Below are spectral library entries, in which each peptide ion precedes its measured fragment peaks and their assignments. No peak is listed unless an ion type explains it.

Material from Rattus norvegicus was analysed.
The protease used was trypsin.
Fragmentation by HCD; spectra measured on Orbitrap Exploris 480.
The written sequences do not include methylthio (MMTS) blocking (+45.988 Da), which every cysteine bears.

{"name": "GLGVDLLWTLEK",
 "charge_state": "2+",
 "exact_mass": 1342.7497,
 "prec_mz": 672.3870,
 "peaks": [
  {"mz": 129.10, "intensity": 549, "ann": "y1-18"},
  {"mz": 130.09, "intensity": 70, "ann": "y1-17"},
  {"mz": 143.12, "intensity": 988, "ann": "a2"},
  {"mz": 147.11, "intensity": 157, "ann": "y1"},
  {"mz": 157.10, "intensity": 113, "ann": "int(GV)"},
  {"mz": 159.09, "intensity": 75, "ann": "imm(W)"},
  {"mz": 171.11, "intensity": 456, "ann": "b2"},
  {"mz": 199.18, "intensity": 77, "ann": "int(LL-28)"},
  {"mz": 201.12, "intensity": 83, "ann": "int(DL-28)"},
  {"mz": 215.14, "intensity": 53, "ann": "int(TL)"},
  {"mz": 227.18, "intensity": 66, "ann": "int(LL)"},
  {"mz": 228.13, "intensity": 526, "ann": "b3"},
  {"mz": 229.12, "intensity": 47, "ann": "int(DL)"},
  {"mz": 243.13, "intensity": 44, "ann": "int(LE)"},
  {"mz": 258.15, "intensity": 85, "ann": "y2-18"},
  {"mz": 272.12, "intensity": 142, "ann": "int(GVD)"},
  {"mz": 276.16, "intensity": 114, "ann": "y2"},
  {"mz": 299.21, "intensity": 320, "ann": "a4"},
  {"mz": 327.20, "intensity": 74, "ann": "b4"},
  {"mz": 342.20, "intensity": 71, "ann": "int(DLL)"},
  {"mz": 385.21, "intensity": 72, "ann": "int(LGVD)"},
  {"mz": 389.24, "intensity": 134, "ann": "y3"},
  {"mz": 424.22, "intensity": 55, "ann": "b5-18"},
  {"mz": 442.23, "intensity": 47, "ann": "b5"},
  {"mz": 490.29, "intensity": 294, "ann": "y4"},
  {"mz": 527.32, "intensity": 39, "ann": "a6"},
  {"mz": 537.31, "intensity": 34, "ann": "b6-18"},
  {"mz": 555.32, "intensity": 39, "ann": "b6"},
  {"mz": 650.39, "intensity": 36, "ann": "b7-18"},
  {"mz": 658.36, "intensity": 37, "ann": "y5-18"},
  {"mz": 663.38, "intensity": 126, "ann": "precursor-18^2+"},
  {"mz": 676.37, "intensity": 535, "ann": "y5"},
  {"mz": 789.45, "intensity": 388, "ann": "y6"},
  {"mz": 902.54, "intensity": 280, "ann": "y7"},
  {"mz": 999.56, "intensity": 48, "ann": "y8-18"},
  {"mz": 1017.56, "intensity": 999, "ann": "y8"},
  {"mz": 1116.63, "intensity": 114, "ann": "y9"},
  {"mz": 1173.65, "intensity": 614, "ann": "y10"}
]}
Chance of being right: 99%